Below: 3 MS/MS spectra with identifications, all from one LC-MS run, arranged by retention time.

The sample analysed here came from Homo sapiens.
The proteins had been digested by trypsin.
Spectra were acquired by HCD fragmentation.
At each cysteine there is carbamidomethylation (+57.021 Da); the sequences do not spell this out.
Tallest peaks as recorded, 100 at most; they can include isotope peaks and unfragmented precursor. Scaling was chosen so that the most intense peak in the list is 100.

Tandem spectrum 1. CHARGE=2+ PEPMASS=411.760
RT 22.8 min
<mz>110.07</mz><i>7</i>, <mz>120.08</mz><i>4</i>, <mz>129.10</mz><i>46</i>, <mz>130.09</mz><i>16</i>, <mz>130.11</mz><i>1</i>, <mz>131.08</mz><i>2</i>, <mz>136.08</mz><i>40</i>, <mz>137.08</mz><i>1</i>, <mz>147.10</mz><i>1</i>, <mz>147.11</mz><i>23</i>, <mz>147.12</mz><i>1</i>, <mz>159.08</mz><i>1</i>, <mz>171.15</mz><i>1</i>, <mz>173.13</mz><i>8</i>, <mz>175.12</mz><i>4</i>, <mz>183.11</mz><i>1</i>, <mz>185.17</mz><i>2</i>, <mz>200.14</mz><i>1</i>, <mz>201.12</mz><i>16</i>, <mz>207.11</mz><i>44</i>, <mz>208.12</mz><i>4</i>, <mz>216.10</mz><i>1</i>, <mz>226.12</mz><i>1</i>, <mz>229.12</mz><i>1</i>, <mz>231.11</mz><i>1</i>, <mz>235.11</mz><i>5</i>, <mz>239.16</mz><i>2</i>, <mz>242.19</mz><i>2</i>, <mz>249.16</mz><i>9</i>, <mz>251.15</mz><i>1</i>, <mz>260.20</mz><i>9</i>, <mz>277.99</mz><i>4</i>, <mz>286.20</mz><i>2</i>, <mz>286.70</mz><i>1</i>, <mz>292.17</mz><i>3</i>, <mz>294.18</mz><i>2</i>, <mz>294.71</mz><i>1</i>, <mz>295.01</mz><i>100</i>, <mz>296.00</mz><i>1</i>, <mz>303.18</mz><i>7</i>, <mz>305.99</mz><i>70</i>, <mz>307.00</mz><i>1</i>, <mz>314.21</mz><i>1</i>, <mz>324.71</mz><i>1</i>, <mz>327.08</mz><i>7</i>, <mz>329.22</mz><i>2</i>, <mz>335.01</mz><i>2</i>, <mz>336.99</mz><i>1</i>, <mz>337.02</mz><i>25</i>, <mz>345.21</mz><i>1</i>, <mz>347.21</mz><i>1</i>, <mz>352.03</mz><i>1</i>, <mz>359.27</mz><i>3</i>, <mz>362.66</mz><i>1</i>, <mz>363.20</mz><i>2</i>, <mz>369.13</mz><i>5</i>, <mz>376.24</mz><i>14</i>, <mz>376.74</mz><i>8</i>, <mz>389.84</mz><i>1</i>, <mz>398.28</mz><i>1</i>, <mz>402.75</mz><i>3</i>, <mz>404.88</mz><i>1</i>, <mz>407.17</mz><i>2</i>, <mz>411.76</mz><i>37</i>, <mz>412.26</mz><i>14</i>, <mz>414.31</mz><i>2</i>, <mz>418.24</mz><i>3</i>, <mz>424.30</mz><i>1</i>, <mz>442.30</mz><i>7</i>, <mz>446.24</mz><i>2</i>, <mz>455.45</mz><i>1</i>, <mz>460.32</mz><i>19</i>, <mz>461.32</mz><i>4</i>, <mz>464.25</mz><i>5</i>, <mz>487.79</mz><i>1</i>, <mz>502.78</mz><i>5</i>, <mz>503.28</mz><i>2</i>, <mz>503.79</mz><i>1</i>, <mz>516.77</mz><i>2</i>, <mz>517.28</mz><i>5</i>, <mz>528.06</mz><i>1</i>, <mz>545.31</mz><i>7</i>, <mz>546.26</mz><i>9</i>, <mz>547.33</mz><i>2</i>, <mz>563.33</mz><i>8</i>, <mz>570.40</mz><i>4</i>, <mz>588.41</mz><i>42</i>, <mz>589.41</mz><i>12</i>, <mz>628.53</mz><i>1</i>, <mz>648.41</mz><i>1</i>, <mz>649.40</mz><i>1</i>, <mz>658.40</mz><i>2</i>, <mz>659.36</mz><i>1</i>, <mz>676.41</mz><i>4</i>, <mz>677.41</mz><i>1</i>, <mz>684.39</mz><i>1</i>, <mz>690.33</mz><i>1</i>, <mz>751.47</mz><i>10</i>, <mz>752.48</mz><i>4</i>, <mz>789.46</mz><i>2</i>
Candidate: AYKTVIK [firm]
Modified residues: none; Order taken from the database: none
Peaks accounted for:
- 147.11: y(1)
- 260.20: y(2)
- 359.27: y(3)
- 460.32: y(4)
- 588.41: y(5)
- 294.71: y(5)++
- 751.47: y(6)
- 376.24: y(6)++
- 235.11: b(2)
- 363.20: b(3)
- 464.25: b(4)
- 563.33: b(5)
- 676.41: b(6)
- 129.10: y(1)-H2O
- 130.09: y(1)-NH3
- 242.19: y(2)-H2O
- 442.30: y(4)-H2O
- 570.40: y(5)-H2O
- 286.20: y(5)-NH3++
- 446.24: b(4)-H2O
- 545.31: b(5)-H2O
- 658.40: b(6)-H2O
- 207.11: a(2)
- 648.41: a(6)
- 402.75: precursor-H2O++
- 411.76: precursor++
- 173.13: internal TV-CO
- 183.11: internal TV-H2O
- 201.12: internal TV
- 292.17: internal YK
- 314.21: internal TVI
- 329.22: internal KTV
- 136.08: Imm-Y
- 130.11: y(1)-H2O M+1
- 137.08: Imm-Y M+1
- 208.12: a(2) M+1
- 286.70: y(5)-NH3++ M+1
- 376.74: y(6)++ M+1
- 412.26: precursor++ M+1
- 461.32: y(4) M+1
- 589.41: y(5) M+1
- 677.41: b(6) M+1
- 752.48: y(6) M+1

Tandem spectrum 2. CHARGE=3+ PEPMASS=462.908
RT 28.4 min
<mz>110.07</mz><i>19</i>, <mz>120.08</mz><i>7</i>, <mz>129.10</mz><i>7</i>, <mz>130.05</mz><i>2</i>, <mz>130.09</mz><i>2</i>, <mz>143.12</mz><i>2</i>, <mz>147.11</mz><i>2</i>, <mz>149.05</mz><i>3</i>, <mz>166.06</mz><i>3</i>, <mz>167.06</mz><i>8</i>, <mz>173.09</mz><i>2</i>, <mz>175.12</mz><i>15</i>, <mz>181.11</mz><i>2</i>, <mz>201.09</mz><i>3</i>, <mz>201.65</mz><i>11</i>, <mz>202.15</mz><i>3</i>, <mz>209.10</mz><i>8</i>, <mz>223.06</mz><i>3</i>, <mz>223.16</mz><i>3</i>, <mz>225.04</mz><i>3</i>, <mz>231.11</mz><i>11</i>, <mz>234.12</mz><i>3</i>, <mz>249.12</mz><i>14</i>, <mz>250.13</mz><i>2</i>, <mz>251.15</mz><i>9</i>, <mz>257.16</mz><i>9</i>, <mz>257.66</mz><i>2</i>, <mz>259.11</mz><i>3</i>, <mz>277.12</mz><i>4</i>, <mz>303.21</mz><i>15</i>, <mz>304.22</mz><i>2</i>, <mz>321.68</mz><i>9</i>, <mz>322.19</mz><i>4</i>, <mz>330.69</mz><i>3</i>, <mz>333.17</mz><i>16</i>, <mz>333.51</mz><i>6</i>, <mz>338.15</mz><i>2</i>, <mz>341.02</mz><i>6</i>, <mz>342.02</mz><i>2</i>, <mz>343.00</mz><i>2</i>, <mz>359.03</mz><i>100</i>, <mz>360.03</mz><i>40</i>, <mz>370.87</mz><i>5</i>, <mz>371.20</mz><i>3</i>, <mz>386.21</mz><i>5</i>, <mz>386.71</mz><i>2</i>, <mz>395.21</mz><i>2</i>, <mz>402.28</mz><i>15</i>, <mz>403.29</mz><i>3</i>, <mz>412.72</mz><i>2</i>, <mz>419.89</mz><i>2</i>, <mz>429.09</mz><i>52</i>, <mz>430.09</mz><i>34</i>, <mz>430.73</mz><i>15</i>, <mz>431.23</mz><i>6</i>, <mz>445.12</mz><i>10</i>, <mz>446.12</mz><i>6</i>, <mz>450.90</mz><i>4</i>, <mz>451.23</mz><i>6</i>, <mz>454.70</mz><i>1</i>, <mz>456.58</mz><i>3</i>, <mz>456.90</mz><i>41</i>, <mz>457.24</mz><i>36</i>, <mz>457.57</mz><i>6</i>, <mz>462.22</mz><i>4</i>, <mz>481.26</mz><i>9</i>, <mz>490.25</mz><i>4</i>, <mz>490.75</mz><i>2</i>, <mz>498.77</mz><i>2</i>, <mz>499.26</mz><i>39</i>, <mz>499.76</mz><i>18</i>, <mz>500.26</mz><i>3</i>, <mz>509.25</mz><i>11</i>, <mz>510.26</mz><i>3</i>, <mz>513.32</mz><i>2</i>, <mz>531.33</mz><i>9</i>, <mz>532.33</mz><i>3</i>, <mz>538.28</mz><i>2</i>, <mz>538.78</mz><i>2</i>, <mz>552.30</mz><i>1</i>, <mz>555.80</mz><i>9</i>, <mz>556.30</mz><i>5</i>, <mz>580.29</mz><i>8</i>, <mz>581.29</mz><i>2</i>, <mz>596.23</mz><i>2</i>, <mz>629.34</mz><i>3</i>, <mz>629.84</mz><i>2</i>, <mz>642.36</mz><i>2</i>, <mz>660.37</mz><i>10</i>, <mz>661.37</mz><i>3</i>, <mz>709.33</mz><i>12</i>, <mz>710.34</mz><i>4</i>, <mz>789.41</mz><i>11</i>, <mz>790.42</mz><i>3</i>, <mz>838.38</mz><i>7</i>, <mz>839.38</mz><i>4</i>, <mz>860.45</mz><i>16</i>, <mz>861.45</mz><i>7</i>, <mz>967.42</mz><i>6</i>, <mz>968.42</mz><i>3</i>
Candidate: EFLHAQ(deam)EEVKR [firm]
Modified residues: deamidation on Q6; Order taken from the database: none
Peaks accounted for:
- 175.12: y(1)
- 303.21: y(2)
- 402.28: y(3)
- 201.65: y(3)++
- 531.33: y(4)
- 660.37: y(5)
- 330.69: y(5)++
- 789.41: y(6)
- 395.21: y(6)++
- 860.45: y(7)
- 430.73: y(7)++
- 499.26: y(8)++
- 333.17: y(8)+++
- 555.80: y(9)++
- 370.87: y(9)+++
- 629.34: y(10)++
- 419.89: y(10)+++
- 277.12: b(2)
- 513.32: y(4)-H2O
- 257.16: y(4)-H2O++
- 642.36: y(5)-H2O
- 321.68: y(5)-H2O++
- 386.21: y(6)-H2O++
- 490.25: y(8)-H2O++
- 259.11: b(2)-H2O
- 509.25: b(4)-H2O
- 580.29: b(5)-H2O
- 709.33: b(6)-H2O
- 838.38: b(7)-H2O
- 967.42: b(8)-H2O
- 249.12: a(2)
- 456.90: precursor-H2O+++
- 173.09: internal AQ(deam)-CO
- 181.11: internal HA-CO
- 201.09: internal AQ(deam)
- 209.10: internal HA
- 223.16: internal LH-CO
- 251.15: internal LH
- 322.19: internal LHA
- 338.15: internal HAQ(deam)
- 451.23: internal LHAQ(deam)
- 110.07: Imm-H
- 120.08: Imm-F
- 202.15: y(3)++ M+1
- 250.13: a(2) M+1
- 257.66: y(4)-H2O++ M+1
- 304.22: y(2) M+1
- 333.51: y(8)+++ M+1
- 371.20: y(9)+++ M+1
- 386.71: y(6)-H2O++ M+1
- 403.29: y(3) M+1
- 431.23: y(7)++ M+1
- 457.24: precursor-H2O+++ M+1
- 457.57: precursor-H2O+++ M+2
- 490.75: y(8)-H2O++ M+1
- 499.76: y(8)++ M+1
- 500.26: y(8)++ M+2
- 510.26: b(4)-H2O M+1
- 532.33: y(4) M+1
- 556.30: y(9)++ M+1
- 581.29: b(5)-H2O M+1
- 629.84: y(10)++ M+1
- 661.37: y(5) M+1
- 710.34: b(6)-H2O M+1
- 839.38: b(7)-H2O M+1
- 861.45: y(7) M+1
- 968.42: b(8)-H2O M+1

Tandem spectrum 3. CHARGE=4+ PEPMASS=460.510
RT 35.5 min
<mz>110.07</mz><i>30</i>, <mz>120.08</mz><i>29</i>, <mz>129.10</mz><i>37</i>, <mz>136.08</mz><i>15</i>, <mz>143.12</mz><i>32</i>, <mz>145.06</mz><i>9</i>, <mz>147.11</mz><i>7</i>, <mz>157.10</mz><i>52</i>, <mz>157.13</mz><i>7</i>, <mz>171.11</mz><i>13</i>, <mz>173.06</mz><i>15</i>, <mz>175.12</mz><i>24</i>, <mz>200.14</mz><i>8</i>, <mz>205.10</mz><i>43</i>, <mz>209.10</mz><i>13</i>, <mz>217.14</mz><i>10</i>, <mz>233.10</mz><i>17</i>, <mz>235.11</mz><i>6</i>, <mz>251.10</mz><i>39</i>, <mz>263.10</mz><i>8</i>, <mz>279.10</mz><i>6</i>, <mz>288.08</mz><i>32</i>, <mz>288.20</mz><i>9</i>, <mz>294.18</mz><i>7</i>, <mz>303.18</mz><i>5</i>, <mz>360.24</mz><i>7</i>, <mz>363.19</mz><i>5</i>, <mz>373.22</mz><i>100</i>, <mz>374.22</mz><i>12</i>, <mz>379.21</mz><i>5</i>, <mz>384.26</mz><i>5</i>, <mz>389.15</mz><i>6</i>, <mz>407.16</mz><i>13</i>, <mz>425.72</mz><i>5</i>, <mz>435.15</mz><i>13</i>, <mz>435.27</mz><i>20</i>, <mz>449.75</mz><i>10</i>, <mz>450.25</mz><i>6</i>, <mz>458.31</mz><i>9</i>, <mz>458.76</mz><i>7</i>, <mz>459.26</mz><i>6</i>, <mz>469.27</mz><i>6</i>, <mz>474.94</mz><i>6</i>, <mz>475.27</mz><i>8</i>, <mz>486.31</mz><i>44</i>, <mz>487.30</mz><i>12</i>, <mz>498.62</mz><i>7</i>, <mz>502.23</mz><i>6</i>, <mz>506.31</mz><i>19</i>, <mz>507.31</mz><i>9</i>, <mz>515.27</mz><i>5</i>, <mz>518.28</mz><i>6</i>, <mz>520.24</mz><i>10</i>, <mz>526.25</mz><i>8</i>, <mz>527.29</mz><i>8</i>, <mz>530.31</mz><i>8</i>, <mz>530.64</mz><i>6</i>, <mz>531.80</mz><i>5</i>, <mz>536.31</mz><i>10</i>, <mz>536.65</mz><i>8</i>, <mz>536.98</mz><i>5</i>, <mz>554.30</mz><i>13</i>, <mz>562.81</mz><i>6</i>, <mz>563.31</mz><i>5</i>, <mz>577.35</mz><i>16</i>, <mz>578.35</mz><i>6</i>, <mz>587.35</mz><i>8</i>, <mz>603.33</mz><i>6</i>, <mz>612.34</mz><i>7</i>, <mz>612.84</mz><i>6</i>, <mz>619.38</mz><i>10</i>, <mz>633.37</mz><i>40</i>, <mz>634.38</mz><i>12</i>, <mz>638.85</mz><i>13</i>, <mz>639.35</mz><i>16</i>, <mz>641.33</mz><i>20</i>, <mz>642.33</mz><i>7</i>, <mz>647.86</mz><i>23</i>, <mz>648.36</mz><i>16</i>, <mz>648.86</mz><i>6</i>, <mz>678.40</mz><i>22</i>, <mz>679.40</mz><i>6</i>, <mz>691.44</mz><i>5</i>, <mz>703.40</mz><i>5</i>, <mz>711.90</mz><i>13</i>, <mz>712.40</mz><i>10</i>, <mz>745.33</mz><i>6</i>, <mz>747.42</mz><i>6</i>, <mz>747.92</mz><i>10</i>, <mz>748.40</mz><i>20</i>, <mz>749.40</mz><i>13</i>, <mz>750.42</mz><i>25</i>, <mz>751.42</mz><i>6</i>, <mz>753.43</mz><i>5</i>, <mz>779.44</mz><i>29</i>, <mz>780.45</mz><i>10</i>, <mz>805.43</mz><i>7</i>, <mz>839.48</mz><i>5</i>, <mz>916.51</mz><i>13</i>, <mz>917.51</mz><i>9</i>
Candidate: TMLAKAVAHHTTAAFIR [firm]
Modified residues: none; Order taken from the database: T1-M2
Peaks accounted for:
- 175.12: y(1)
- 288.20: y(2)
- 435.27: y(3)
- 506.31: y(4)
- 577.35: y(5)
- 678.40: y(6)
- 779.44: y(7)
- 916.51: y(8)
- 458.76: y(8)++
- 527.29: y(9)++
- 562.81: y(10)++
- 612.34: y(11)++
- 647.86: y(12)++
- 711.90: y(13)++
- 474.94: y(13)+++
- 747.42: y(14)++
- 498.62: y(14)+++
- 536.31: y(15)+++
- 233.10: b(2)
- 449.75: y(8)-H2O++
- 518.28: y(9)-H2O++
- 603.33: y(11)-H2O++
- 638.85: y(12)-H2O++
- 205.10: a(2)
- 379.21: internal AVAH
- 384.26: internal LAKA
- 110.07: Imm-H
- 120.08: Imm-F
- 450.25: y(8)-H2O++ M+1
- 459.26: y(8)++ M+1
- 475.27: y(13)+++ M+1
- 507.31: y(4) M+1
- 536.65: y(15)+++ M+1
- 536.98: y(15)+++ M+2
- 563.31: y(10)++ M+1
- 578.35: y(5) M+1
- 612.84: y(11)++ M+1
- 639.35: y(12)-H2O++ M+1
- 648.36: y(12)++ M+1
- 648.86: y(12)++ M+2
- 679.40: y(6) M+1
- 712.40: y(13)++ M+1
- 747.92: y(14)++ M+1
- 780.45: y(7) M+1
- 917.51: y(8) M+1